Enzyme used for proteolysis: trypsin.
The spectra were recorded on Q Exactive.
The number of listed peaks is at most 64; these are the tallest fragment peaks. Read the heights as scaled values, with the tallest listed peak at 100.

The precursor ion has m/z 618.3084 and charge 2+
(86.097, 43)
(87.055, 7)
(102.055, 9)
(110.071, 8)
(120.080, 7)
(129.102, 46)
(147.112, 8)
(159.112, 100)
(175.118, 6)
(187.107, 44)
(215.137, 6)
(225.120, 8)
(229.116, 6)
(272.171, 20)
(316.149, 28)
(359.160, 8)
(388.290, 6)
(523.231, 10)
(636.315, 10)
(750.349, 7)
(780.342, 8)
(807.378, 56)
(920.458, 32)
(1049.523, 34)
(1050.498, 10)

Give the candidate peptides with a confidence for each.
SVEIGNLSDSSK
Match probability: 0.99

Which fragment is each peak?
159.112 is a2, 807.378 is y8, 129.102 is y1-H2O, 187.107 is b2, 86.097 is L/I immonium, 1049.523 is y10, 920.458 is y9, 316.149 is b3, 523.231 is y5, 636.315 is y6, 102.055 is E immonium, 147.112 is y1, 750.349 is y7, 87.055 is N immonium, 229.116 is int(VE)